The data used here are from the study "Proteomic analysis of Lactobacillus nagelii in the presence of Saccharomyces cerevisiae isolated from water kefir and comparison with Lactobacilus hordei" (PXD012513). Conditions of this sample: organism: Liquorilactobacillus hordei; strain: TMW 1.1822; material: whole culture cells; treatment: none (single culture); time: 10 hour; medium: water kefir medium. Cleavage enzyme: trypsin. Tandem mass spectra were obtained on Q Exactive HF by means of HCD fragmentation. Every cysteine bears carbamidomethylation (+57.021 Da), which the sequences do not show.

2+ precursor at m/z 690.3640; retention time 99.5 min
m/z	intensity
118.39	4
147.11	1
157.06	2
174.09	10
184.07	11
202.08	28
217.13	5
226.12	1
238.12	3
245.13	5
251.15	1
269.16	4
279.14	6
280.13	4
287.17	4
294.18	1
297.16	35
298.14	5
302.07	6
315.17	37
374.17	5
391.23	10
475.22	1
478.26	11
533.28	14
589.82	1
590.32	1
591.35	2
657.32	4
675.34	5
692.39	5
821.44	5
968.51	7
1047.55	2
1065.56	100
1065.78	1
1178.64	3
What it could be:
* NSIPFETLSPFK (very strong)
Calculated mass: 1378.7133 Da | Matched intensity: 90% | Cleavages seen: 10 of 11 | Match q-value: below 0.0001 | From protein: Serine hydroxymethyltransferase (glyA, A0A3Q8CTA1)
Ion assignments: {"147.11": "y1", "294.18": "y2", "391.23": "y3", "478.26": "y4", "591.35": "y5", "692.39": "y6", "821.44": "y7", "968.51": "y8", "1065.56": "y9", "533.28": "y9++", "1178.64": "y10", "589.82": "y10++", "202.08": "b2", "315.17": "b3", "1047.55": "y9-H2O", "184.07": "b2-H2O", "297.16": "b3-H2O", "298.14": "b3-NH3", "174.09": "a2", "287.17": "a3", "217.13": "int(PF-CO)", "245.13": "int(PF)", "374.17": "int(PFE)", "475.22": "int(PFET)", "675.34": "int(PFETLS)", "590.32": "y10++ M+1"}